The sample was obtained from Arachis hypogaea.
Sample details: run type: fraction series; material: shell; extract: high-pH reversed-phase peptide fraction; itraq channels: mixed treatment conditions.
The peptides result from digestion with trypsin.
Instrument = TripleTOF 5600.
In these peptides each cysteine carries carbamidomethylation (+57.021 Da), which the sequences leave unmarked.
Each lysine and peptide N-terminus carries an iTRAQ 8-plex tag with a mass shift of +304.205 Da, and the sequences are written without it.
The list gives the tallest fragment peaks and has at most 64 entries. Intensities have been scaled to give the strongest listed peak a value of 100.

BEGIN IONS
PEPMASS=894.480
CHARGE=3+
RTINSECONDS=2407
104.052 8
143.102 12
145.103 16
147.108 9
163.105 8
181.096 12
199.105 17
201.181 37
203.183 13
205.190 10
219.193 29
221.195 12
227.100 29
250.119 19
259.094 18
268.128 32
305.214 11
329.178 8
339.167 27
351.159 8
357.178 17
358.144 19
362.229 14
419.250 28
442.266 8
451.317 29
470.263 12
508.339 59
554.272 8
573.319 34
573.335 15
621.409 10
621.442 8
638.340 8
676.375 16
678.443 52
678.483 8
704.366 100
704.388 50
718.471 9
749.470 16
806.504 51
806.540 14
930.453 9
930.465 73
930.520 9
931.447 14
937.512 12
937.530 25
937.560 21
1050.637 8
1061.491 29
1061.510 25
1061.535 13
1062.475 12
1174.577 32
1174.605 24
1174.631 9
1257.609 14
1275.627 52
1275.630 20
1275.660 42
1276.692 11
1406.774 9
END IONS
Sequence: GGPGMPEMLTPTSAIMGAGLGK
Chance of being right: 0.99
PTMs: only the fixed ones
Molecular formula: C102[13C]14H197N29[15N]2O34S3
Monoisotopic mass: 2680.4212 Da
Protein: dihydroxy-acid dehydratase (Ahy_A04g021271, A0A445DJW8)
Location: 489-510
Peak annotations: 104.05 (immonium M), 181.10 (internal-TP-H2O), 199.11 (internal-TP), 227.10 (internal-PE), 357.18 (internal-PTSA), 358.14 (internal-MPE), 362.23 (b1), 419.25 (b2), 451.32 (y1), 508.34 (y2), 573.34 (b4), 676.38 (a5), 678.44 (y4), 704.37 (b5), 749.47 (y5), 806.50 (y6), 930.47 (b7), 937.53 (y7), 1050.64 (y8), 1061.51 (b8), 1174.58 (b9), 1257.61 (b10-H2O), 1275.63 (b10), 1406.77 (y12)